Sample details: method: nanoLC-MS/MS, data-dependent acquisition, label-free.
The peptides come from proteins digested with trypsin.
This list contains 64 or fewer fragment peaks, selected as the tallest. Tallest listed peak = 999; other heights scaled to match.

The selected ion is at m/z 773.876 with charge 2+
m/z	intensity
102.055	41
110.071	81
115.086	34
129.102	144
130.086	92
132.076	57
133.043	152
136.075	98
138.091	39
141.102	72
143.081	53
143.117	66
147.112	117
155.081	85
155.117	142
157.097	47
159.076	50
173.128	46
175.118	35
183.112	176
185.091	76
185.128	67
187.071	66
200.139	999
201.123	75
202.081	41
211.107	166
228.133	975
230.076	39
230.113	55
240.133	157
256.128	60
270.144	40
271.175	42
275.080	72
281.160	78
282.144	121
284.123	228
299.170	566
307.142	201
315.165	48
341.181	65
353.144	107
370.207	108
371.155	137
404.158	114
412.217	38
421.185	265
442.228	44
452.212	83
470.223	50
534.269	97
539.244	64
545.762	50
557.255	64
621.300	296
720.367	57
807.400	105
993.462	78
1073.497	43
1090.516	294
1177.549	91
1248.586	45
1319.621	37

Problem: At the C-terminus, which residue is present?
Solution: Residue: lysine (K).

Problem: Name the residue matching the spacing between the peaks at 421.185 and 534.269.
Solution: Observed difference: 113.084. Matching residue: leucine or isoleucine (L/I). Residue mass: 113.084.

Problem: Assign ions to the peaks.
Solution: 102.06 is E immonium, 115.09 is int. AA-CO, 129.10 is y1-H2O, 130.09 is y1-NH3, 133.04 is C(cam) immonium, 143.08 is int. AA, 147.11 is y1, 155.08 is int. PG, 157.10 is int. SP-CO, 159.08 is int. AS, 173.13 is int. SI-CO, 183.11 is int. SI-H2O, 185.09 is int. SP, 185.13 is int. LA, 187.07 is int. GE, 200.14 is a2, 201.12 is int. SI, 211.11 is b2-NH3, 228.13 is b2, 230.11 is int. AAS, 256.13 is int. ASP, 271.18 is a3, 275.08 is int. NC(cam), 281.16 is b3-H2O, 282.14 is b3-NH3, 284.12 is int. PGE, 299.17 is b3, 307.14 is y2, 315.17 is int. SIN, 370.21 is b4, 371.16 is int. SPGE, 404.16 is y3-NH3, 421.19 is y3, 470.22 is int. PGESV, 534.27 is y4, 545.76 is y10^2+, 557.26 is int. PGESVS, 621.30 is y5, 720.37 is y6, 807.40 is y7, 993.46 is y9, 1073.50 is y10-NH3, 1090.52 is y10, 1177.55 is y11, 1248.59 is y12, 1319.62 is y13

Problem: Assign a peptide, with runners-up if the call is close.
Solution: NLAASPGESVSINC(cam)K, probability 99%

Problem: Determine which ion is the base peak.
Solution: m/z 200.139 corresponds to a2, i.e. the first 2 residues (NL), charge 1+, minus CO.

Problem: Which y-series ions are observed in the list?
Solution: y1, y2, y3, y4, y5, y6, y7, y9, y10, y11, y12 and y13.

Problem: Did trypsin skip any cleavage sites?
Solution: No missed cleavages.

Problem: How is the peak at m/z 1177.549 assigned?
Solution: The peak at m/z 1177.549 is y11: the last 11 residues (SPGESVSINCK), charge 1+.